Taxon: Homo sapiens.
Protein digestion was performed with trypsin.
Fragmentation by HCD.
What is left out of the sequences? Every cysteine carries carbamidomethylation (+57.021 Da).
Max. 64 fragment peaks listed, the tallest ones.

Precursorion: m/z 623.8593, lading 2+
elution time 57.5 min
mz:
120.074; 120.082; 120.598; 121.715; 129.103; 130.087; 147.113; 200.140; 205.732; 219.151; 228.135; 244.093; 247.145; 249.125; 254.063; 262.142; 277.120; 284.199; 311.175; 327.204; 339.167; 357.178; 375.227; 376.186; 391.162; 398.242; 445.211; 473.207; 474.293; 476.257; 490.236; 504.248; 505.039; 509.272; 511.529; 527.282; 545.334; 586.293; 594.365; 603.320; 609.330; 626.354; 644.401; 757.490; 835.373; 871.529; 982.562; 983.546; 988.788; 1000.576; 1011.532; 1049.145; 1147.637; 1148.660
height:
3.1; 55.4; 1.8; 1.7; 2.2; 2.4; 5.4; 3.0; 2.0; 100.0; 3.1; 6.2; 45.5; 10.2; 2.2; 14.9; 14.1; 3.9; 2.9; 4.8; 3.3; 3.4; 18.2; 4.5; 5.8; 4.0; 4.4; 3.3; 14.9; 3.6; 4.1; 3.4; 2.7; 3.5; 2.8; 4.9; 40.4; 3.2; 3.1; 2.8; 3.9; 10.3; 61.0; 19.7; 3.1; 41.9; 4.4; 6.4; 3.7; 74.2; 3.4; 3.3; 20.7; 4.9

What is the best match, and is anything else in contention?
VFENIVAVLN[Deamidated]K
Certainty: very high, 99%
Other candidates: n/a

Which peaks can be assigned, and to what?
120.082 (Imm-F), 129.103 (y1-H2O), 130.087 (y1-NH3), 147.113 (y1), 200.140 (int. NI-CO), 219.151 (a2), 228.135 (int. NI), 244.093 (int. EN), 247.145 (b2), 249.125 (int. FE-CO), 262.142 (y2), 277.120 (int. FE), 284.199 (int. IVA), 327.204 (int. NIV), 339.167 (int. ENI-H2O), 357.178 (int. ENI), 375.227 (y3), 376.186 (b3), 391.162 (int. FEN), 398.242 (int. NIVA), 473.207 (b4-NH3), 474.293 (y4), 490.236 (b4), 504.248 (int. FENI), 545.334 (y5), 586.293 (b5-NH3), 603.320 (b5), 644.401 (y6), 757.490 (y7), 871.529 (y8), 982.562 (y9-H2O), 983.546 (y9-NH3), 1000.576 (y9), 1147.637 (y10)

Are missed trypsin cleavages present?
Missed sites: 0.